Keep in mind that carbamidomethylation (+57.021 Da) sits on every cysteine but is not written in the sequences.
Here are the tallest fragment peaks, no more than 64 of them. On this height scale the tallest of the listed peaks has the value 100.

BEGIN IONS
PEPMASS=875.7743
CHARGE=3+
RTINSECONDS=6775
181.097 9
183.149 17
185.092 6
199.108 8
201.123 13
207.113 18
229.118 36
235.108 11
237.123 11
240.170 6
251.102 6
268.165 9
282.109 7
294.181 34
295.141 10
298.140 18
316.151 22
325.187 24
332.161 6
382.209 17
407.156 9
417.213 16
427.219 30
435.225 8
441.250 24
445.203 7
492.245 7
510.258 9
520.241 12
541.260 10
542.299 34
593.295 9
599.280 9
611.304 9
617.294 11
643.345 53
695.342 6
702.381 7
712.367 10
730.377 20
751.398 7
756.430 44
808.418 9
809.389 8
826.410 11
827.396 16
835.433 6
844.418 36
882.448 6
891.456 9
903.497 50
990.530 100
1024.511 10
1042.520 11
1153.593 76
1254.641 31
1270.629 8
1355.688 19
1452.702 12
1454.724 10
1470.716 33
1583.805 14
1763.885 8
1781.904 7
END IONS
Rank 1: LDSFGPINPTLN(+0.98)TTYSFLTTFFK (almost certain, 99%)
Calculated monoisotopic mass: 2624.3050 Da
Share of listed intensity explained: 86%
Backbone bonds with an ion: 18 of 22
Observed mass: 2624.301 Da
Peak assignments: 294.181 is y2, 441.250 is y3, 542.299 is y4, 643.345 is y5, 756.430 is y6, 903.497 is y7, 990.530 is y8, 1153.593 is y9, 1254.641 is y10, 1355.688 is y11, 1470.716 is y12, 1583.805 is y13, 1781.904 is y15, 891.456 is y15 2+, 229.118 is b2, 316.151 is b3, 520.241 is b5, 617.294 is b6, 730.377 is b7, 844.418 is b8, 1042.520 is b10, 1270.629 is b12, 1452.702 is y12-H2O, 1763.885 is y15-H2O, 882.448 is y15-H2O 2+, 298.140 is b3-H2O, 445.203 is b4-H2O, 599.280 is b6-H2O, 712.367 is b7-H2O, 826.410 is b8-H2O, 827.396 is b8-NH3, 1024.511 is b10-H2O, 1454.724 is b14-H2O, 201.123 is a2, 492.245 is a5, 702.381 is a7, 181.097 is int(PT-H2O), 199.108 is int(PT), 207.113 is int(SF-CO), 235.108 is int(SF), 251.102 is int(YS), 268.165 is int(GPI), 325.187 is int(PIN), 382.209 is int(GPIN), 407.156 is int(DSFG), 427.219 is int(PTLN(+0.98))

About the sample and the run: This one is from Homo sapiens. Proteolysis: trypsin. The experiment used HCD for fragmentation.